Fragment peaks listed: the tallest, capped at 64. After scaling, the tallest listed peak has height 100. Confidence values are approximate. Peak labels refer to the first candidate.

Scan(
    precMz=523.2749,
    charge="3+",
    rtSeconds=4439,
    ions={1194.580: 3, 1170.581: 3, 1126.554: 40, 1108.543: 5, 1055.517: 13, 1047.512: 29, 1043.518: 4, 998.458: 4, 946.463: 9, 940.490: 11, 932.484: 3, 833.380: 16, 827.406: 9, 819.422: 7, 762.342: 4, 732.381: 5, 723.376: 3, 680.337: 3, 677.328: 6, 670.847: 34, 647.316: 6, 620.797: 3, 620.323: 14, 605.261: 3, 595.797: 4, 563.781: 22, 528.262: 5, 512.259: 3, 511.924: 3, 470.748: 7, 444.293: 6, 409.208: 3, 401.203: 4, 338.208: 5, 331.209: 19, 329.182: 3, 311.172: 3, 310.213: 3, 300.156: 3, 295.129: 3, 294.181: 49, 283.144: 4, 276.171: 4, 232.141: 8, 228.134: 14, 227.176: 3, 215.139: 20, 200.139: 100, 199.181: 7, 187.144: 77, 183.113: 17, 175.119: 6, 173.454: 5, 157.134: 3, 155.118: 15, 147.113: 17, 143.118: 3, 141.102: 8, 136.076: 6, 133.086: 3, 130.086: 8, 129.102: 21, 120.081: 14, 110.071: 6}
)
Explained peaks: 147.113: y1, 294.181: y2, 409.208: y3, 680.337: y5, 827.406: y6, 940.490: y7, 470.748: y7²⁺, 1055.517: y8, 528.262: y8²⁺, 1126.554: y9, 563.781: y9²⁺, 620.323: y10²⁺, 670.847: y11²⁺, 228.134: b2, 329.182: b3, 129.102: y1-H2O, 130.086: y1-NH3, 276.171: y2-H2O, 1108.543: y9-H2O, 311.172: b3-H2O, 200.139: a2, 187.144: int. IT-CO, 215.139: int. IT, 300.156: int. IAD, 401.203: int. TIAD, 120.081: F immonium
Sequences that fit:
  NITIADLFRDDFK: 99%
Modified residues: none | Elemental formula: C71H110N18O22 | Theoretical neutral mass: 1566.8042 Da | Precursor error: -0.9 ppm | Cleavages seen: 10 of 12 | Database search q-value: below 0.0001 | Residues the ladder does not order: N1-I2, R9-D10

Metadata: Species listed for the study: Sulfurospirillum multivorans and Sulfurospirillum cavolei NBRC 109482. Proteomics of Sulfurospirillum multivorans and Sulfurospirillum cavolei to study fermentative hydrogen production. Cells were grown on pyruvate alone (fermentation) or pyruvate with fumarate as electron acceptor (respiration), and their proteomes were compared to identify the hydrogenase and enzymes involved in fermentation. Recorded for this sample: material: cells; extract: crude extract, short SDS gel cleanup. Enzyme used for proteolysis: trypsin. Fragment spectra were generated by HCD and measured on Orbitrap Fusion.